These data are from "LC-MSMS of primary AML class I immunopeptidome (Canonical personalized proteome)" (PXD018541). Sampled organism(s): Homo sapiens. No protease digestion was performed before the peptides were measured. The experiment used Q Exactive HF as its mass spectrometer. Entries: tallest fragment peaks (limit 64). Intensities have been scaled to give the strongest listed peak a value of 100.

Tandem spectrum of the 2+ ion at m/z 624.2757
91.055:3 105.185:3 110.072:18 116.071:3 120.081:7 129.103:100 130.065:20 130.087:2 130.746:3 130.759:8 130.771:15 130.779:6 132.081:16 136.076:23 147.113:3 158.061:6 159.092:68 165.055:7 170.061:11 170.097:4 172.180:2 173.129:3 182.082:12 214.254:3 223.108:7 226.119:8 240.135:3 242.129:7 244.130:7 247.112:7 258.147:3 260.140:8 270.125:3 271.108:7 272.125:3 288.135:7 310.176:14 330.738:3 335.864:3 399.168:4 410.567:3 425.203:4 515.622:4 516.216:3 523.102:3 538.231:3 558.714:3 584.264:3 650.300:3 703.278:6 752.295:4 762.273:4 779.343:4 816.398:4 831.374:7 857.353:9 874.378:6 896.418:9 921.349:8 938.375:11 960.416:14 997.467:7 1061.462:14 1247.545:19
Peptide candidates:
1) WTEKM(+15.99)MDKY, probability 0.65
2) WTEKMM(+15.99)DKY, probability 0.35
These differ only in where the modification sits.
Protein: Mast cell carboxypeptidase A (CPA3, P15088)
Protein's organism: Homo sapiens
Measured neutral mass: 1246.537 Da
Identified fragments (top candidate): 136.076 [Y immonium], 159.092 [W immonium], 182.082 [y1], 260.140 [a2], 270.125 [b2-H2O], 288.135 [b2], 310.176 [y2], 399.168 [b3-H2O], 425.203 [y3], 538.231 [y4-H2O], 703.278 [y5], 831.374 [y6], 874.378 [b7-CH4SO], 896.418 [y7-CH4SO], 921.349 [b7-NH3], 938.375 [b7], 960.416 [y7], 997.467 [y8-CH4SO], 1061.462 [y8], 1247.545 [p]